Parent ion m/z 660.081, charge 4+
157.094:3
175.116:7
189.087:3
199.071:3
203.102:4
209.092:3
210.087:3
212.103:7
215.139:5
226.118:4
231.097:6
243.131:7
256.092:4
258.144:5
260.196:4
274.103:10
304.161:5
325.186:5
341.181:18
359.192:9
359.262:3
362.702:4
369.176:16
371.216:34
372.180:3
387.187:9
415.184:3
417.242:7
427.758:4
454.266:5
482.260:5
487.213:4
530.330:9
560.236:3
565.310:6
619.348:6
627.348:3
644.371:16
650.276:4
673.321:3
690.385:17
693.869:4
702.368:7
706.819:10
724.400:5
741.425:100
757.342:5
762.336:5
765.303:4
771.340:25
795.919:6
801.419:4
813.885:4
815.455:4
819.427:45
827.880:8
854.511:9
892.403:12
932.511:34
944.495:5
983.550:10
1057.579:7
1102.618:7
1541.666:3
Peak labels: 175.116 -> y1 | 304.161 -> y2 | 417.242 -> y3 | 530.330 -> y4 | 644.371 -> y5 | 741.425 -> y6 | 371.216 -> y6++ | 854.511 -> y7 | 427.758 -> y7++ | 983.550 -> y8 | 487.213 -> b4 | 650.276 -> b5 | 765.303 -> b6 | 706.819 -> b12++ | 1541.666 -> b13 | 771.340 -> b13++ | 827.880 -> b14++ | 892.403 -> b15++ | 627.348 -> y5-NH3 | 724.400 -> y6-NH3 | 362.702 -> y6-NH3++ | 226.118 -> b2-NH3 | 762.336 -> b13-H2O++ | 212.103 -> internal-PN | 215.139 -> internal-EI-CO | 243.131 -> internal-EI | 325.186 -> internal-IPN | 415.184 -> internal-LGDE
Peptide: NKEDYDKFSLGDEIEIPNLIER
Confidence: near certain
Not ruled out: none close
Modified residues: none | Elemental formula: C116H181N29O41 | From protein: Aconitate hydratase A (aco, O67656) | Residues: 587-608 | Taxon: Aquifex aeolicus | Precursor neutral mass: 2636.295 Da
Probable co-eluting peptide: GVTEGFTEVLEIHGLGYR (3+), giving 258.144 -> b3 | 387.187 -> b4 | 565.310 -> y5 | 702.368 -> y6 | 815.455 -> y7 | 944.495 -> y8 | 1057.579 -> y9

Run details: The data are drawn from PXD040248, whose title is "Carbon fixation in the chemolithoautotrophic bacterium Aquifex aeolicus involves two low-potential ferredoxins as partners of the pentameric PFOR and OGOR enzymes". The origin of the sample is Aquifex aeolicus. Enzyme used for proteolysis: trypsin. How were the spectra acquired? On Q Exactive, using HCD.